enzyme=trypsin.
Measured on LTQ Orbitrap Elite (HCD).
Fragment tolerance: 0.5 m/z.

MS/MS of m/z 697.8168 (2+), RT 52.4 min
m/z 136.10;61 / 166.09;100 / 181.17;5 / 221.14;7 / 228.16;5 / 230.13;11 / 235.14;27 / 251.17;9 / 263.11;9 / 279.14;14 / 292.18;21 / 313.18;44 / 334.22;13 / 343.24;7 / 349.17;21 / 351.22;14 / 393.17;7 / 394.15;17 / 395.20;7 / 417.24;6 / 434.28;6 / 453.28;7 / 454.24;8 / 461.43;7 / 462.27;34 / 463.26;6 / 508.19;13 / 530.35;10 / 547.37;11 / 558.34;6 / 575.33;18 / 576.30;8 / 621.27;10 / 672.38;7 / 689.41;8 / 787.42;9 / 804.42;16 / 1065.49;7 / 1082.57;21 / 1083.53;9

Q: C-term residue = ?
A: Residue: phenylalanine (F).

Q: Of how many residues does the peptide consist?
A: A total of 11 residues.

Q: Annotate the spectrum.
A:
166.09: y1
136.10: imm(Y)
313.18: y2
462.27: b4
1082.57: b9
575.33: b5
804.42: b7
334.22: b3
547.37: a5
1083.53: b9+i
787.42: b7-NH3
576.30: b5+i
689.41: b6
1065.49: b9-NH3
672.38: b6-NH3
558.34: b5-NH3
434.28: a4
463.26: b4+i

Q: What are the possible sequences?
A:
* LGYQLNDYDFF: 99%

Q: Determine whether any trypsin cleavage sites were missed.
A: None were missed.

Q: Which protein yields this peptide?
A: Radical SAM domain protein (Ccel_1046, B8I9E8, Ruminiclostridium cellulolyticum), residues 480 to 490.